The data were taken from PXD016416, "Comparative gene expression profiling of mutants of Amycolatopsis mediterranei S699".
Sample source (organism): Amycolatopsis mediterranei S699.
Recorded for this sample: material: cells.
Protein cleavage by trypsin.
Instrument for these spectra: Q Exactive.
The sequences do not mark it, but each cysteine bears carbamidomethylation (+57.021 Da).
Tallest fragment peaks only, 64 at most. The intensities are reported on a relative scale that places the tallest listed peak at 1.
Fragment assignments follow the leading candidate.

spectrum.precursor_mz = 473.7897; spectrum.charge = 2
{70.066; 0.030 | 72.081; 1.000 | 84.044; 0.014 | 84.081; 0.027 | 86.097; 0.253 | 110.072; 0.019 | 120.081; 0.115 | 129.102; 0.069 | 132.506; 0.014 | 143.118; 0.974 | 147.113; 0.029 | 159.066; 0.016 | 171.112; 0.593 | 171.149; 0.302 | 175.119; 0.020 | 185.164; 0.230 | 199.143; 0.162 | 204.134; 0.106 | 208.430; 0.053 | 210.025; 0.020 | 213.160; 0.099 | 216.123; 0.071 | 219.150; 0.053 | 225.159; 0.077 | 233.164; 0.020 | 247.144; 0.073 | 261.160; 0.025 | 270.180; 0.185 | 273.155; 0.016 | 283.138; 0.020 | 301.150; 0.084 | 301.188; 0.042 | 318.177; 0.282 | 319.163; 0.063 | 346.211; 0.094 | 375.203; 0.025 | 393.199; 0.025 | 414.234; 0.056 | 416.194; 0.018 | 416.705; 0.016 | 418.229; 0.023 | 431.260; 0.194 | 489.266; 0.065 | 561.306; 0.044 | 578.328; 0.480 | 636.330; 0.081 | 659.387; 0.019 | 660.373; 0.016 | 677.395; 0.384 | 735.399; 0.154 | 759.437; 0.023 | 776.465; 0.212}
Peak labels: 147.113 is y1 | 204.134 is y2 | 318.177 is y3 | 431.260 is y4 | 578.328 is y5 | 677.395 is y6 | 776.465 is y7 | 171.112 is b2 | 270.180 is b3 | 129.102 is y1-18 | 301.150 is y3-17 | 414.234 is y4-17 | 561.306 is y5-17 | 660.373 is y6-17 | 759.437 is y7-17 | 143.118 is a2 | 171.149 is internal-VV-28 | 199.143 is internal-VV | 219.150 is internal-VF-28 | 233.164 is internal-FL-28 | 247.144 is internal-VF | 261.160 is internal-FL | 346.211 is internal-VVF | 375.203 is internal-FLN | 72.081 is immonium V | 84.081 is immonium K-17 | 86.097 is immonium L/I | 120.081 is immonium F
Peptide: AVVVFLNGK - 99%
Formula: C45H75N11O11 | Precursor mass error: +0.1 ppm | Share of listed intensity explained: 83% | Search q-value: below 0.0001 | Protein: Glycogen debranching enzyme GlgX (RAM_13170, A0A9R0U7U9) | Position in protein: 616-624 | Residues whose order the peaks leave open: A1-V2
Apparently also in the isolation window: VIVFAVGDK [z=2] - 213.160 is b2 | 319.163 is y3 | 418.229 is y4 | 489.266 is y5 | 636.330 is y6 | 735.399 is y7